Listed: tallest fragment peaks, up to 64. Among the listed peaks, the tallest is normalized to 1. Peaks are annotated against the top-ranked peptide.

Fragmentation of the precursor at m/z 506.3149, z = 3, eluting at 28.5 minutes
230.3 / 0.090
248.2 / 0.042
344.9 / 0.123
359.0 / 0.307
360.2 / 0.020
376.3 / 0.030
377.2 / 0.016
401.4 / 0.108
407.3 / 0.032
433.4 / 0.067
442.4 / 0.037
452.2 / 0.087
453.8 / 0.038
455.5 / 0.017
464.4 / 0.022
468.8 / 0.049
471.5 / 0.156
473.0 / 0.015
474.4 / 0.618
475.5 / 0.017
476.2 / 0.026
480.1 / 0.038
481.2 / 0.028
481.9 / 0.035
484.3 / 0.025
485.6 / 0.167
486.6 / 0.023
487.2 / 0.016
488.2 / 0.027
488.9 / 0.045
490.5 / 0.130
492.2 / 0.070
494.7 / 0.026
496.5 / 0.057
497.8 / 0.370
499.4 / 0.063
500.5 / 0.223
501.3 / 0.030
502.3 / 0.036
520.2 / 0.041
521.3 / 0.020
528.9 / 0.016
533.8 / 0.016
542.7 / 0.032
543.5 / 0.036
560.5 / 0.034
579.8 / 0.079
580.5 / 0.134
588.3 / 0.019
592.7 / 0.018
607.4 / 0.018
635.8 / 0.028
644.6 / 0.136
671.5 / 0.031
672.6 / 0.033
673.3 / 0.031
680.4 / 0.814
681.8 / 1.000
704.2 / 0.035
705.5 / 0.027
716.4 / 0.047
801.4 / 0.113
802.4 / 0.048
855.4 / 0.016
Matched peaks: 376.3 [y1]; 433.4 [y2]; 520.2 [y3]; 607.4 [y4]; 801.4 [y6]; 401.4 [y6(2+)]; 579.8 [y7(2+)]; 716.4 [b2]; 499.4 [b5(2+)]; 542.7 [b6(2+)]; 502.3 [y3-18]; 490.5 [b5-18(2+)]; 359.0 [b1 or b2(2+)]; 500.5 [prec-18(3+)]; 802.4 [y6+i]
Candidate sequences:
* [+229.1629]-EK[+229.1629]PPSSGK[+229.1629]: 0.99
Modified residues: a TMT 6/10/11-plex tag on the N-terminus, a TMT 6/10/11-plex tag on K2 and a TMT 6/10/11-plex tag on K8
Elemental formula: C59[13C]12H120N13[15N]3O19
Precursor error: -0.0 ppm
Bond coverage: 6 of 7
Protein match: Target of rapamycin complex 2 subunit MAPKAP1 (Mapkap1, Q8BKH7)
Residues: 131-138
Protein's organism: Mus musculus
Measured neutral mass: 1515.923 Da

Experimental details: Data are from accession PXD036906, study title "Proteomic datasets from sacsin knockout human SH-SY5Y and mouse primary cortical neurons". Species of origin: Mus musculus. Proteolysis was carried out with trypsin. These are CID spectra. Fragments were measured at unit resolution, so match them within 0.5 m/z.